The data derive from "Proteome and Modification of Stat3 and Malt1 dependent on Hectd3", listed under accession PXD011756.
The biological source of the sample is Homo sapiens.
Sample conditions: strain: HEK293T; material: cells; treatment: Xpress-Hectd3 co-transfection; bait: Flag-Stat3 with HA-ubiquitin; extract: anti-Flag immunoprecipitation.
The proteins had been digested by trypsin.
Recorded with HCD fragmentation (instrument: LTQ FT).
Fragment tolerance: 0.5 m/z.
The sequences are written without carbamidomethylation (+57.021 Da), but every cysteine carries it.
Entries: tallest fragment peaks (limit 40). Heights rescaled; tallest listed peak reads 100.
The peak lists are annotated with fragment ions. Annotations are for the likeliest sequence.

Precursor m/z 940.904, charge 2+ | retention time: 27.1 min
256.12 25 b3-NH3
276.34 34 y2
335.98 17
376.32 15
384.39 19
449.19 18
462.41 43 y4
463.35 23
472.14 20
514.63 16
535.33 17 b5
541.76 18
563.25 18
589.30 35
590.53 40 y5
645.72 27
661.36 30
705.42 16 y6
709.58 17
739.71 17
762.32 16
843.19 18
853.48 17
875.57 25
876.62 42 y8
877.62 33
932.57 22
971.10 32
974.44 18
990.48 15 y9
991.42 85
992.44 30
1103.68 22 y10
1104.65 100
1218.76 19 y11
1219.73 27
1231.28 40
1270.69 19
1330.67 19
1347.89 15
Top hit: SQGDM[Oxidation]QDLNGNN[Deamidated]QSVTR
Confidence in the match: more likely than not
Runners-up: SQGDM[Oxidation]QDLN[Deamidated]GNNQSVTR (less likely); SQGDM[Oxidation]QDLNGNNQ[Deamidated]SVTR (less likely)
Same sequence; the site is what is uncertain.
Source protein: Signal transducer and activator of transcription 3 (STAT3, P40763)
Species: Homo sapiens
Precursor neutral mass: 1879.793 Da